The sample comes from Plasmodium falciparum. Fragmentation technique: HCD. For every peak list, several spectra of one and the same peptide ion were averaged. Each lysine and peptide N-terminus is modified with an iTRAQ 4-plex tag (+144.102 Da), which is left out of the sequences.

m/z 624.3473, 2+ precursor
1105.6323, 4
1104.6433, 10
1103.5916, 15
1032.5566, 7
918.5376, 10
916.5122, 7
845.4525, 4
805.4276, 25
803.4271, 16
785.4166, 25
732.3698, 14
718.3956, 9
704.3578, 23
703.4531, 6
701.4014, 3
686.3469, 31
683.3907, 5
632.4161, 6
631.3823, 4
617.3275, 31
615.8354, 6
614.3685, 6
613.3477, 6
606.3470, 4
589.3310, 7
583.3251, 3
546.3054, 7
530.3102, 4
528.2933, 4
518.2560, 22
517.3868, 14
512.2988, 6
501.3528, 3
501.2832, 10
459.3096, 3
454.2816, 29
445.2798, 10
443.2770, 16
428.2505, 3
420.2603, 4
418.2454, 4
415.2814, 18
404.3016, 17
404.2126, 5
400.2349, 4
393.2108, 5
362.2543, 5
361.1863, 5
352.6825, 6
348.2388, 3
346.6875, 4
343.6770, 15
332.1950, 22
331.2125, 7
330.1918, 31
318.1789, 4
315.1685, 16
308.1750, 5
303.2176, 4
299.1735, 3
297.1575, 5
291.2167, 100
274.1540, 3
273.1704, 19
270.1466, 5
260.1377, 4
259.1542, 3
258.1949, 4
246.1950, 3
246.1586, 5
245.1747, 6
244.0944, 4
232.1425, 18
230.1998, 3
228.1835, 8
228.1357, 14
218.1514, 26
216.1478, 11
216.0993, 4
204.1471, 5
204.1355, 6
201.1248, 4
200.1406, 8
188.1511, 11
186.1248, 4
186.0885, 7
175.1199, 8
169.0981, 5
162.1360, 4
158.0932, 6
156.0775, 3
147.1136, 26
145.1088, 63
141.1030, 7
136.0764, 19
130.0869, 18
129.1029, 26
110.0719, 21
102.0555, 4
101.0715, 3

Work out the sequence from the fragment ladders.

For precursor m/z 624.3473 and charge 2+: neutral mass 1246.680 Da.

y ladder, starting at 19.018 for water plus a proton, read from the C-terminus:
y1 291.2167: +272.1989 = K(+144.10)
y2 454.2816: +163.0649 = Y
y4 718.3956: +264.1140 = a gap, perhaps T + Y
y5 805.4276: +87.0320 = S
y7 1032.5566: +227.1290 = a gap, perhaps A + R, or L/I + N, or Q + V
Between the last y ion and the whole peptide (MH+): 215.13 = A with the terminal +144.10

We read the b series from the N-terminus, starting from a proton (1.007):
b1 216.1478: +215.1405 = A with the terminal +144.10
b2 330.1918: +114.0440 = N
b3 443.2770: +113.0852 = L/I
b4 530.3102: +87.0332 = S

Result: ANLS[264.1140]YK, incomplete where a mass is shown. I and L are not distinguished.

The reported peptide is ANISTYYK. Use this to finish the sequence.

The gap of 264.1140 is TY, calculated 264.111.
The whole peptide comes to 1246.680 Da, against 1246.680 measured.

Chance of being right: 0.99
Ions assigned: 291.2167 -> y1, 145.1088 -> cleaved tag, 330.1918 -> b2, 454.2816 -> y2, 805.4276 -> y5, 136.0764 -> imm Y, 415.2814 -> a3, 315.1685 -> int(NIS), 443.2770 -> b3, 188.1511 -> a1, 216.1478 -> b1, 718.3956 -> y4, 1032.5566 -> y7, 615.8354 -> precursor-NH3++, 512.2988 -> b4-H2O, 613.3477 -> b5-H2O, 297.1575 -> int(NIS-H2O), 530.3102 -> b4